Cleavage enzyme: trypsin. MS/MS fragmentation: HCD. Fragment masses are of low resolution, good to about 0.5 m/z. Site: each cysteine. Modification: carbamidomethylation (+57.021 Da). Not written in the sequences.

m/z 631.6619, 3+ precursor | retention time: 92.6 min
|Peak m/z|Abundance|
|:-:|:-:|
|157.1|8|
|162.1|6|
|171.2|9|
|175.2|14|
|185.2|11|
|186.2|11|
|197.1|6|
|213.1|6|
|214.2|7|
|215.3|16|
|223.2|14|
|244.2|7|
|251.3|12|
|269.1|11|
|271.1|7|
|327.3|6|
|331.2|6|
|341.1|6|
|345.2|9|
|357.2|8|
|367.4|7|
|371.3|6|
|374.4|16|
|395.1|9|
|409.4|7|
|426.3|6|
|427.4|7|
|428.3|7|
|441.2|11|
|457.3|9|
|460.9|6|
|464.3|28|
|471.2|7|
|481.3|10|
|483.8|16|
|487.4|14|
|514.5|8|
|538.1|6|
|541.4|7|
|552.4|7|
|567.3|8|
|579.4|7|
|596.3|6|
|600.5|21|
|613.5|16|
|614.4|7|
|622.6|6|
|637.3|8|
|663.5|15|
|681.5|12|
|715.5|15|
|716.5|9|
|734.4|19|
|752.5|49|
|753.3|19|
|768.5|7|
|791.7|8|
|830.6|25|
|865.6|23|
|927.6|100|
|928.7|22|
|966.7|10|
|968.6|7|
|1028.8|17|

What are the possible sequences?
#1 HLDDLSALTPDDLLAQR	99%

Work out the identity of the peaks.
157.1 -> y1-H2O, 175.2 -> y1, 223.2 -> a2, 251.3 -> b2, 374.4 -> y3, 464.3 -> y8++ or b4-NH3, 481.3 -> b4, 483.8 -> b9++, 487.4 -> y4, 600.5 -> y5, 663.5 -> b6-H2O, 681.5 -> b6, 715.5 -> y6, 716.5 -> y6 iso1, 734.4 -> b7-H2O, 752.5 -> b7, 753.3 -> b7 iso1, 830.6 -> y7, 865.6 -> b8, 927.6 -> y8, 928.7 -> y8 iso1, 966.7 -> b9, 1028.8 -> y9

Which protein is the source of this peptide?
Acetyl-coenzyme A carboxylase carboxyl transferase subunit alpha (accA, Q9RV16), residues 287 to 303.

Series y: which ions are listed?
y1, y3, y4, y5, y6, y7, y8 and y9.

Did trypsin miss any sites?
No.